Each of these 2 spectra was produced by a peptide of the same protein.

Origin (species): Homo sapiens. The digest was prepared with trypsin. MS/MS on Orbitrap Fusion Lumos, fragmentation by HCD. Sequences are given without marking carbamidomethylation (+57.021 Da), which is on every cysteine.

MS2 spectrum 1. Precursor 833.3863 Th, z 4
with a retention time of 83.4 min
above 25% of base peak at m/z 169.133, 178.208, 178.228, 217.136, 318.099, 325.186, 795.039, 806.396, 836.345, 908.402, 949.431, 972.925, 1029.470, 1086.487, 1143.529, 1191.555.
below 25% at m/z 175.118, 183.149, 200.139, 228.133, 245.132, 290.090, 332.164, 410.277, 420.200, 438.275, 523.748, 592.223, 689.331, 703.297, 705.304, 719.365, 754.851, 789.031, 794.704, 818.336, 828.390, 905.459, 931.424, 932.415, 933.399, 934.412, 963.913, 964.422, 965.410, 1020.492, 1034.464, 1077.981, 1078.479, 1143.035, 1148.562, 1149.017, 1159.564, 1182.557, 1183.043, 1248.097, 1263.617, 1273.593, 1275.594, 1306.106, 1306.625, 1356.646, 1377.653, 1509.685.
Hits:
1. LMSSNSTDLPLNIECFMNDKDVSGK(gg)MNR (confidence 0.99)
Annotation:
- y19 2+, 1191.555
- y17 2+, 1086.487
- y15 2+, 972.925
- y14 2+, 908.402
- y6, 806.396
- y19 3+ M+1, 795.039
- y16 2+, 1029.470
- a2, 217.136
- b8, 836.345
- internal PLN, 325.186
- b9, 949.431
- y18 2+ M+1, 1143.529
- y13 2+, 828.390
- y8, 1020.492
- b2, 245.132
- y19 3+, 794.704
- y7, 905.459
- b9-H2O, 931.424
- y19-NH3 2+, 1183.043
- b9-NH3, 932.415
- y15-NH3 2+, 964.422
- y18 2+, 1143.035
- y17-NH3 2+ M+1, 1078.479
- y11, 1377.653
- y15-H2O 2+, 963.913
- y12 2+, 754.851
- b11, 1159.564
- y5, 719.365
- y10, 1263.617
- y11 2+, 689.331
- b8-H2O, 818.336
- y17-NH3 2+, 1077.981
- internal LN-CO, 200.139
- y20 2+, 1248.097
- b3, 332.164
- b12, 1273.593
- y3, 420.200
- y1, 175.118
- internal LPLN, 438.275
- internal LN, 228.133
- y19-H2O 2+, 1182.557

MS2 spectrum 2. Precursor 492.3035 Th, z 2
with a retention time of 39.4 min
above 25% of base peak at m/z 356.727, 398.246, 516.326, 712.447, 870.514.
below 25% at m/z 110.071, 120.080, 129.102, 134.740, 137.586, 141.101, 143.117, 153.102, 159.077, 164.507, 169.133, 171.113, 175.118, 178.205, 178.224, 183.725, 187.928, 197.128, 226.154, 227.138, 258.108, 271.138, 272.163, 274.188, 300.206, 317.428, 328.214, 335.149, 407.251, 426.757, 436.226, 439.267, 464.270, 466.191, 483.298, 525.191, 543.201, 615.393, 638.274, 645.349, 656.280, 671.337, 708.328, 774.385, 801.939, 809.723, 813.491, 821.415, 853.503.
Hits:
1. IGTPVK(gg)VR (confidence 0.99)
Annotation:
- y5, 712.447
- y5 2+, 356.727
- y6-H2O 2+, 398.246
- y3, 516.326
- y7, 870.514
- y7-H2O 2+, 426.757
- y4, 615.393
- b2, 171.113
- y1, 175.118
- b3, 272.163
- y6 2+, 407.251
- p-H2O 2+, 483.298
- y2, 274.188
- internal PV-CO, 169.133
- internal PV, 197.128
- b2-H2O, 153.102
- y6, 813.491
- internal GT, 159.077
- internal PVK(gg), 439.267
- a2, 143.117

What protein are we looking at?
Heat shock protein 105 kDa (HSPH1, Q92598).

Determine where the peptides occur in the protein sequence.
LMSSNSTDLPLNIECFMNDKDVSGKMNR (276-303), IGTPVKVR (698-705).

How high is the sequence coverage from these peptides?
The peptides include 36 of the 858 residues of the protein (4%).